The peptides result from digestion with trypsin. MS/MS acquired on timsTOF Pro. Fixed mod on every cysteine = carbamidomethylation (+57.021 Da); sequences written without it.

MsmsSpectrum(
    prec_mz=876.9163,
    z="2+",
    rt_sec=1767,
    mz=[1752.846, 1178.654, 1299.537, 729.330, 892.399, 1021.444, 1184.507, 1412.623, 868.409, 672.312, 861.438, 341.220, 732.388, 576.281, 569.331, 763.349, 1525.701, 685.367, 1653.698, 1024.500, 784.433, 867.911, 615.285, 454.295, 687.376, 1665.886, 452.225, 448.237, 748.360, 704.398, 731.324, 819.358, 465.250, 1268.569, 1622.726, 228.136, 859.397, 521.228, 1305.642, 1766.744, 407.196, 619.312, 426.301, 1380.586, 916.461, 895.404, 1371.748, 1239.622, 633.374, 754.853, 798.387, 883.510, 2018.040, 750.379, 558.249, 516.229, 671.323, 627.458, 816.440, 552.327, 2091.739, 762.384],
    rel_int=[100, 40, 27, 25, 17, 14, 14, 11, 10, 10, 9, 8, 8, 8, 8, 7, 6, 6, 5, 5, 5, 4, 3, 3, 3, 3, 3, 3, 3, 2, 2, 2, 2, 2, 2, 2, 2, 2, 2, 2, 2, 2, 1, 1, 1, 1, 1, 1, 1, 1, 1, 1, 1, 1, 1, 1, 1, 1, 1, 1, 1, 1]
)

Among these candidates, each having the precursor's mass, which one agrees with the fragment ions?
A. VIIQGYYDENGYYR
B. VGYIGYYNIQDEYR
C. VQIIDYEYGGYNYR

The answer is VQIIDYEYGGYNYR, option C. Series b and y, matched ions: 3 for A, 0 for B and 18 for C.

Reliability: almost certain
Peak annotations: 228.136 [b2], 341.220 [b3], 452.225 [y3], 454.295 [b4], 521.228 [int IDYE], 569.331 [b5], 615.285 [y4], 672.312 [y5], 704.398 [a6], 729.330 [y6], 732.388 [b6], 754.853 [y12-17(2+)], 763.349 [y12(2+)], 861.438 [b7], 867.911 [p-18(2+)], 868.409 [p-17(2+)], 892.399 [y7], 1021.444 [y8], 1024.500 [b8], 1184.507 [y9], 1299.537 [y10], 1412.623 [y11], 1525.701 [y12]